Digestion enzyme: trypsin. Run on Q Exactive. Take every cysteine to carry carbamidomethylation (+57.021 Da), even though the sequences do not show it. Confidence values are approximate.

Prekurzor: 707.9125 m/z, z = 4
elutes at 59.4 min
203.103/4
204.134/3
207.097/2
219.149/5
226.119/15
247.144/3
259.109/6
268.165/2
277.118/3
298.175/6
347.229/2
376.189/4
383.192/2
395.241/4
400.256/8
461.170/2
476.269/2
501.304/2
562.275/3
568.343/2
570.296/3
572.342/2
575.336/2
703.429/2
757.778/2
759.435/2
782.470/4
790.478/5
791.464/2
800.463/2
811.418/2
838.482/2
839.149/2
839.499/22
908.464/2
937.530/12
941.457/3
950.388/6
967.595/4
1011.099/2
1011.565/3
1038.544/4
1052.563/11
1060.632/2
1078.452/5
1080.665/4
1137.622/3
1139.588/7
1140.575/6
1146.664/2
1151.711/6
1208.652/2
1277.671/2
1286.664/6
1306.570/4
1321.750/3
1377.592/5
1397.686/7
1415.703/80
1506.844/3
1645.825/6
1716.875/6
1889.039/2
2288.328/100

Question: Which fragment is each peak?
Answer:
2288.328  y23
839.499  y9
400.256  y4
1151.711  y12
298.175  b3-H2O
967.595  y10
1080.665  y11
782.470  y8
203.103  b2
204.134  y2
501.304  y5
383.192  PAVD internal
572.342  y6
268.165  PAV internal
1011.099  y20++
1060.632  y21++
838.482  y25+++

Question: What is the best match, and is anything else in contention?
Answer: TTLPQPAVDSVNKNLVALKGPLATPVGK
Confidence: confident

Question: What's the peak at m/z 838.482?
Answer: m/z 838.482 corresponds to y25+++, i.e. the last 25 residues (PQPAVDSVNKNLVALKGPLATPVGK), charge 3+.

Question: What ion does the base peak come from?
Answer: You are looking at y23 at m/z 2288.328, which corresponds to the last 23 residues (PAVDSVNKNLVALKGPLATPVGK), charge 1+.

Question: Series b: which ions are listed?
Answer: b2.